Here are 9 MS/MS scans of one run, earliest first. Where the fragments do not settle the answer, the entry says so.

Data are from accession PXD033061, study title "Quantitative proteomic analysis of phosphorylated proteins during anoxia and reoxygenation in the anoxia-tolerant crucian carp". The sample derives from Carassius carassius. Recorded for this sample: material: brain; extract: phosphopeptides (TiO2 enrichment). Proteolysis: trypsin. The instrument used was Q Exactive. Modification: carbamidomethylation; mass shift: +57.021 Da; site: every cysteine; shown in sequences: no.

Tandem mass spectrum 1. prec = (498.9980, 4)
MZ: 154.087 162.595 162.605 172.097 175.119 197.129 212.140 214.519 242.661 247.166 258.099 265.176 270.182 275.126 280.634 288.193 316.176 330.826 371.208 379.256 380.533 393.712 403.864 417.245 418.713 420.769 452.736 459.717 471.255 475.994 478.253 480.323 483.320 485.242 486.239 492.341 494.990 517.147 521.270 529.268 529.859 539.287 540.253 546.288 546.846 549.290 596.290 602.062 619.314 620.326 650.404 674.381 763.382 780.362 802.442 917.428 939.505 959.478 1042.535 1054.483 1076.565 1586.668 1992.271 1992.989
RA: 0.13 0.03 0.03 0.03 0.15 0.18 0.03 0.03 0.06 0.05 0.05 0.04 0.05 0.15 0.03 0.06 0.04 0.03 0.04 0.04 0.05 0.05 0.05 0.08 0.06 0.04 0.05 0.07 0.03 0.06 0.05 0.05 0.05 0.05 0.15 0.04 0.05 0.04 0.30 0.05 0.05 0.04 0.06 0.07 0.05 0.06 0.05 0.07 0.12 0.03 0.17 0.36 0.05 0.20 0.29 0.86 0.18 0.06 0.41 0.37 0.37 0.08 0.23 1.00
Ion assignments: 175.12 [y1+ +R] | 417.25 [y3+ +IE] | 546.29 [y4+ +E] | 674.38 [y5+ +K] | 802.44 [y6+ +Q] | 939.51 [y7+ +H] | 1076.57 [y8+ +H] | 596.29 [y9++ +D] | 619.31 [y14+++] | 275.13 [b2+ +HH] | 280.63 [b4++ +RE] | 917.43 [b7+ +EID] | 1054.48 [b8+ +H] | 529.27 [y4-NH3+] | 780.36 [b12-NH3++] | 1992.99 [prec+]
Ranking: {"HHREEIDHHQKEIER": "very strong, 99%"}
Modifications: none | Calculated monoisotopic mass: 1991.9674 Da | From protein: ATPase inhibitor, mitochondrial (LOC113117387, A0A6P6R7K2)

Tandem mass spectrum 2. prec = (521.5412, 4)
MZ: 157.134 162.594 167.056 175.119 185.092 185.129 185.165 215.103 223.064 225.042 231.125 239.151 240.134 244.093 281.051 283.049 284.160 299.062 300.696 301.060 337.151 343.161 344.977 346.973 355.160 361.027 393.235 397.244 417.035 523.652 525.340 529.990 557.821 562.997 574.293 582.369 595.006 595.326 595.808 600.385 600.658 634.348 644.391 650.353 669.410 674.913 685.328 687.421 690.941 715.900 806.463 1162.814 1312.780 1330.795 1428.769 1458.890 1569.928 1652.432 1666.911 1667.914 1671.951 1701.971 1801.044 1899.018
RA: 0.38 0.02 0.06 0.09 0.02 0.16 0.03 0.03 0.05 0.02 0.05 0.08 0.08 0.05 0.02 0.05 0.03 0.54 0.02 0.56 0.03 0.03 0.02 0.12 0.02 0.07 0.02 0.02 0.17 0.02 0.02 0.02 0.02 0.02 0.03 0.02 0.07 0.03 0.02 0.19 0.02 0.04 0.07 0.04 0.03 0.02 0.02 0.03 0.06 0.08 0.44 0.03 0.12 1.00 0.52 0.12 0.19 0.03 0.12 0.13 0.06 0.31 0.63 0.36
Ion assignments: 175.12 [y1+ +R] | 600.39 [y5+] | 300.70 [y5++] | 1428.77 [y12+] | 600.66 [y15+++ +DQK] | 1899.02 [y16+ +V] | 185.13 [b2+ +AL] | 582.37 [y5-H2O+] | 669.41 [y6-H3PO4+] | 806.46 [y7-H3PO4+] | 1330.80 [y12-H3PO4+] | 1458.89 [y13-H3PO4+] | 1666.91 [y14-H2O+] | 1667.91 [y14-NH3+] | 1701.97 [y15-H3PO4+] | 1801.04 [y16-H3PO4+] | 157.13 [a2+] | 185.09 [internal PS] | 215.10 [internal VD] | 244.09 [internal DQ] | 284.16 [internal PSV] | 343.16 [internal VDQ] | 397.24 [internal PSVI] | 525.34 [internal PSVIK]
Ranking: {"ALVDQKPSVIKHS(+79.97)PTVKR": "moderate, 70%", "ALVDQKPS(+79.97)VIKHSPTVKR": "very weak, 20%"}
These differ only in where the modification sits.
From protein: MAP kinase-activating death domain protein (madd, A0A6P6PR78)

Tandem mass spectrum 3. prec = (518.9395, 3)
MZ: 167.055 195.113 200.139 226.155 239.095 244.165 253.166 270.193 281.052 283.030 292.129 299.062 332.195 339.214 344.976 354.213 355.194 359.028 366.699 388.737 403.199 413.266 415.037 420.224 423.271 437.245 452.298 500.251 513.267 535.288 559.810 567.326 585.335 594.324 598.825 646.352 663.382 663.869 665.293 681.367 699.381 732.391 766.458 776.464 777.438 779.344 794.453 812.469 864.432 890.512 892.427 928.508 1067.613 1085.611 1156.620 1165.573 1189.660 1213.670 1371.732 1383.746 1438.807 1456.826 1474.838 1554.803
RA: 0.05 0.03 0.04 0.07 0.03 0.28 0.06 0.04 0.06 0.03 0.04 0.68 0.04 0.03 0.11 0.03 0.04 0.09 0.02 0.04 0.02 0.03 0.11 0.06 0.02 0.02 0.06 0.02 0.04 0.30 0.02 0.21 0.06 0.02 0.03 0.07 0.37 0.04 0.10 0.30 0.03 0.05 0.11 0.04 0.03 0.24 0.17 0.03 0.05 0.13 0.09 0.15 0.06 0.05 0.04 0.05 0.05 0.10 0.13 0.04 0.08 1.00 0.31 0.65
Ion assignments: 244.17 [y2+ +PK] | 535.29 [y4+ +YQ] | 663.38 [y5+ +K] | 332.20 [y5++] | 776.46 [y6+ +I] | 388.74 [y6++] | 890.51 [y7+ +N] | 559.81 [y9++ +ID] | 270.19 [b2+ +IR] | 779.34 [b6+] | 892.43 [b7+ +I] | 226.16 [y2-H2O+] | 354.21 [y3-H2O+] | 355.19 [y3-NH3+] | 646.35 [y5-NH3+] | 437.25 [y7-NH3++] | 594.32 [y10-H3PO4++] | 253.17 [b2-NH3+] | 339.21 [b3-H3PO4+] | 452.30 [b4-H3PO4+] | 567.33 [b5-H3PO4+] | 681.37 [b6-H3PO4+] | 794.45 [b7-H3PO4+] | 1085.61 [b9-H3PO4+] | 1165.57 [b9-H2O+] | 1213.67 [b10-H3PO4+] | 864.43 [a7+] | 513.27 [prec-NH3+++] | 1554.80 [prec+] | 420.22 [internal KYQ]
Ranking: {"IRS(+79.97)IDNIKYQPK": "very strong, 99%"}
Modifications: phosphorylation on S3 | Calculated monoisotopic mass: 1553.7967 Da | From protein: Microtubule-associated protein (LOC113053035, A0A6P6KM76)

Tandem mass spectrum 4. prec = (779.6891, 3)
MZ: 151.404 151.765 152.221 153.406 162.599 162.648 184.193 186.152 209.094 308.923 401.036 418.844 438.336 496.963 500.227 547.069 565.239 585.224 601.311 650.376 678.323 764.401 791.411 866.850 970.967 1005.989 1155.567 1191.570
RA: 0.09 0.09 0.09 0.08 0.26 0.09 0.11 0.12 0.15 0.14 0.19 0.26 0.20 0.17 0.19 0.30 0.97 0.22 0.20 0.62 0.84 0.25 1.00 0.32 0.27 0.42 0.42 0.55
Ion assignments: 565.24 [y6+] | 678.32 [y7+ +L] | 791.41 [y8+ +L] | 1191.57 [y12+] | 970.97 [y19++]
Ranking: {"KTS(+79.97)LDGAQHQDDAVLLGCGGSK": "very weak, 35%", "KT(+79.97)SLDGAQHQDDAVLLGCGGSK": "very weak, 25%"}
These differ only in where the modification sits.

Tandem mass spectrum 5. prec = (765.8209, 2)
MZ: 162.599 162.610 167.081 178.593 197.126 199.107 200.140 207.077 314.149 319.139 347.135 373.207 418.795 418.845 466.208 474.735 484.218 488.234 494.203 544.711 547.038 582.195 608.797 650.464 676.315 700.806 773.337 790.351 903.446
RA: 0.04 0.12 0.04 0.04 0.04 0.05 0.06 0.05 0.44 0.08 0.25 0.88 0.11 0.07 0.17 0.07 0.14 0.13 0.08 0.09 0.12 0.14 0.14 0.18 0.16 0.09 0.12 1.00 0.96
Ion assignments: 373.21 [y3+ +PEK] | 488.23 [y4+ +D] | 676.32 [y6+ +ST] | 790.35 [y7+ +N] | 903.45 [y8+ +I] | 773.34 [y7-NH3+] | 608.80 [y11-H3PO4++]
Ranking: {"ESS(+79.97)PFINSTDPEK": "strong, 95%"}
Modifications: phosphorylation on S3 | Calculated monoisotopic mass: 1529.6287 Da

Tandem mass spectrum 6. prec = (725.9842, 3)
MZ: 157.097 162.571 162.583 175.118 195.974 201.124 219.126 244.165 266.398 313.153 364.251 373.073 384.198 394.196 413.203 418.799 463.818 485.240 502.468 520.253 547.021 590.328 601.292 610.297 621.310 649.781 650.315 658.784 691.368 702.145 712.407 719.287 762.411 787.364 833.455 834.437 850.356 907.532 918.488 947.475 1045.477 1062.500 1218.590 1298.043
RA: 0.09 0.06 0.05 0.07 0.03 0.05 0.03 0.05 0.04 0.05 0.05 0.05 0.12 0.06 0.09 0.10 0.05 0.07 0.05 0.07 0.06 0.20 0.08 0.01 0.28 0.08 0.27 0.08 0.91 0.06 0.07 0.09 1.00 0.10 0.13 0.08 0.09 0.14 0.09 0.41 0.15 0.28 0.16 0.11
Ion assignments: 175.12 [y1+ +R] | 590.33 [y5+] | 691.37 [y6+ +T] | 762.41 [y7+ +A] | 833.46 [y8+ +A] | 947.48 [y9+ +N] | 1062.50 [y10+ +D] | 1045.48 [y10-NH3+] | 384.20 [b4-H3PO4+] | 719.29 [b7-H3PO4+] | 658.78 [b13-H3PO4++] | 201.12 [internal SI] | 413.20 [internal PSID]
Ranking: {"TGS(+79.97)RPGT(+79.97)PSIDNAATSNTLR": "weak, 45%", "T(+79.97)GSRPGT(+79.97)PSIDNAATSNTLR": "very weak, 35%"}
These differ only in where the modification sits.

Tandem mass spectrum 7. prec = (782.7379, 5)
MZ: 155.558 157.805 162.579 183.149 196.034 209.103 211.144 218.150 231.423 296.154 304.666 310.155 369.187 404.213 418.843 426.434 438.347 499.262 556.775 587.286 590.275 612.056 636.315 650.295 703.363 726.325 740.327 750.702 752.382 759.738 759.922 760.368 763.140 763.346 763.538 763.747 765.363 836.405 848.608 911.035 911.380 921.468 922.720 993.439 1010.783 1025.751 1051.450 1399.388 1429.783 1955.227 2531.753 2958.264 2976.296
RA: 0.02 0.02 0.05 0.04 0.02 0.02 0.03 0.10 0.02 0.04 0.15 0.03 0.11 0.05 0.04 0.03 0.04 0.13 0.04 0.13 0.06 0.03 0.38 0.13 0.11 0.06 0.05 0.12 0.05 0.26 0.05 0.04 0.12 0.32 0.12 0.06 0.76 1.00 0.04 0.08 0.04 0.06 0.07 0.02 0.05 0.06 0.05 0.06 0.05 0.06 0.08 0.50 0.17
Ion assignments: 218.15 [y2+ +AK] | 404.21 [y4+ +GE] | 590.28 [y6+ +GE] | 703.36 [y7+ +L] | 921.47 [y9+ +AF] | 587.29 [y11++ +HD] | 726.33 [y13++ +YD] | 993.44 [y18++] | 759.74 [y33^5] | 499.26 [b4+] | 636.32 [b5+ +H] | 765.36 [b6+ +E] | 836.41 [b7+ +A] | 2976.30 [y27-H3PO4+] | 310.16 [b5-NH3++] | 763.14 [prec-H3PO4^5] | 183.15 [internal PL-CO] | 211.14 [internal PL] | 763.35 [prec-H3PO4^5 isotope]
Ranking: {"DRVQHEAPLS(+79.97)SKEHDDGTNFDYDHDAFLGEGEAK": "weak, 40%", "DRVQHEAPLSS(+79.97)KEHDDGTNFDYDHDAFLGEGEAK": "weak, 40%", "DRVQHEAPLSSKEHDDGT(+79.97)NFDYDHDAFLGEGEAK": "very weak, 10%"}
These differ only in where the modification sits.
From protein: Calumenin-A (LOC113047998, A0A6P6K232)

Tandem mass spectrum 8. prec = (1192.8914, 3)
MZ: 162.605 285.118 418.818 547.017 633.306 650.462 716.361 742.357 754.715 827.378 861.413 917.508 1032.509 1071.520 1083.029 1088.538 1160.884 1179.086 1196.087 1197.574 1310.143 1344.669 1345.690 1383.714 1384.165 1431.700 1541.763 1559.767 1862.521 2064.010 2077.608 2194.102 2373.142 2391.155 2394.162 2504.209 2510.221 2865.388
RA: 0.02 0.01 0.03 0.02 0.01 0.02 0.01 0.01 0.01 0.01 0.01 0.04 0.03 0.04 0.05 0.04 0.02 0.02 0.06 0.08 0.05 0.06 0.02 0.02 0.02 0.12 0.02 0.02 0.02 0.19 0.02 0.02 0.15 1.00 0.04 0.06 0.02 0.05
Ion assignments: 917.51 [y8+] | 1344.67 [y12+] | 1431.70 [y13+ +S] | 716.36 [y13++] | 1559.77 [y14+ +Q] | 2064.01 [y19+] | 1032.51 [y19++] | 1083.03 [y20++ +T] | 2391.16 [y22+ +PE] | 1196.09 [y22++] | 2504.21 [y23+ +I] | 1541.76 [y14-H2O+] | 2373.14 [y22-H2O+] | 285.12 [b3-H3PO4+] | 861.41 [b8-H3PO4+] | 1088.54 [b10-H3PO4+] | 633.31 [internal PAAQHQ]
Ranking: {"SQS(+79.97)LTNTFNIPETPAAQHQSPSQDEAKAETIR": "very weak, 35%", "S(+79.97)QSLTNTFNIPETPAAQHQSPSQDEAKAETIR": "very weak, 25%", "SQSLT(+79.97)NTFNIPETPAAQHQSPSQDEAKAETIR": "very weak, 15%", "SQSLTNT(+79.97)FNIPETPAAQHQSPSQDEAKAETIR": "very weak, 10%"}
These differ only in where the modification sits.

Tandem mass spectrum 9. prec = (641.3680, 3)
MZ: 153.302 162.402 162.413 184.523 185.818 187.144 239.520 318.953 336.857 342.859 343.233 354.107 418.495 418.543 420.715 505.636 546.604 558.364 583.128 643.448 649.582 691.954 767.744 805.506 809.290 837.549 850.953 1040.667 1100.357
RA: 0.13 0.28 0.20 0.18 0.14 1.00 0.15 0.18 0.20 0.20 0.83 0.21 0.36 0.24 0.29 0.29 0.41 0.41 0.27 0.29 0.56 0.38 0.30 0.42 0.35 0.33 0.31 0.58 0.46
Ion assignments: 343.23 [y3+ +PVK] | 558.36 [y10++] | 691.95 [y13++ +GPI] | 805.51 [y16-H3PO4++] | 187.14 [a2+]
Ranking: {"TLS(+79.97)SAGPIPIRPPIVPVK": "very weak, 30%", "TLSS(+79.97)AGPIPIRPPIVPVK": "very weak, 20%", "T(+79.97)LSSAGPIPIRPPIVPVK": "very weak, 10%"}
These differ only in where the modification sits.